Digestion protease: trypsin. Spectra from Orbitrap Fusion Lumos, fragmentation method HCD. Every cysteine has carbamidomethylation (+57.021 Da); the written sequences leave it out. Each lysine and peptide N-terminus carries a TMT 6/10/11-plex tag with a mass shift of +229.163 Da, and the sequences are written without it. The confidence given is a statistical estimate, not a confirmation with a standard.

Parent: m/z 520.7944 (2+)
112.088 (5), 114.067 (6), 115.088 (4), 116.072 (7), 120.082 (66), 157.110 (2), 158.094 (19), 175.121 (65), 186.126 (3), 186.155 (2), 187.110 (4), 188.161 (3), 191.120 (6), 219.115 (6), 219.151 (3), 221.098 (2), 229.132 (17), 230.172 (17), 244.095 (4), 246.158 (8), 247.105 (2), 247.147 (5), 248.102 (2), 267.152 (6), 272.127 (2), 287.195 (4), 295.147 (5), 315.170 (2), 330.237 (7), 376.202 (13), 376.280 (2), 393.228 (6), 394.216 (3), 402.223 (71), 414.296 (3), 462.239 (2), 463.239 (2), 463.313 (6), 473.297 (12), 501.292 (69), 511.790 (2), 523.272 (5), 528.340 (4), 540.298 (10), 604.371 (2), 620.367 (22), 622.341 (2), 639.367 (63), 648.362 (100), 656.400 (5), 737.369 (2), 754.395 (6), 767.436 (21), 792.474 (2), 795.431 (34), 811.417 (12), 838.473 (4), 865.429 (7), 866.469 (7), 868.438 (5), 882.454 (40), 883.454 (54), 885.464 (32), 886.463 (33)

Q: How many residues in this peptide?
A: It has 7 residues.

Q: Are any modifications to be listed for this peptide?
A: No, there is none to report.

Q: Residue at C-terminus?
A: Arginine, symbol R.

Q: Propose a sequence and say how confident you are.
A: {"GDVFFAR": "99%"}

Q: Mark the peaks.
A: 175.121 y1+ +R, 246.158 y2+ +A, 393.228 y3+ +F, 540.298 y4+ +F, 639.367 y5+ +V, 754.395 y6+ +D, 287.195 b1+ +G, 402.223 b2+ +D, 501.292 b3+ +V, 648.362 b4+ +F, 795.431 b5+ +F, 866.469 b6+ +A, 157.110 y1-H2O+, 158.094 y1-NH3+, 229.132 y2-NH3+, 376.202 y3-NH3+, 523.272 y4-NH3+, 622.341 y5-NH3+, 737.369 y6-NH3+, 473.297 a3+, 620.367 a4+, 767.436 a5+, 838.473 a6+, 511.790 prec-H2O++, 191.120 internal FA-CO, 219.115 internal FA, 219.151 internal VF-CO, 247.147 internal VF, 267.152 internal FF-CO, 295.147 internal FF, 394.216 internal VFF, 112.088 imm. R-NH3, 120.082 imm. F, 230.172 whole tag

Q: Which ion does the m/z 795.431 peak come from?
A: You are looking at b5+ at m/z 795.431, which corresponds to the first 5 residues (GDVFF), charge 1+.

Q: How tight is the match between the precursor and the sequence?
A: Error in ppm: +8.5 (calculated m/z 520.7900).

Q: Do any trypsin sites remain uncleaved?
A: None present.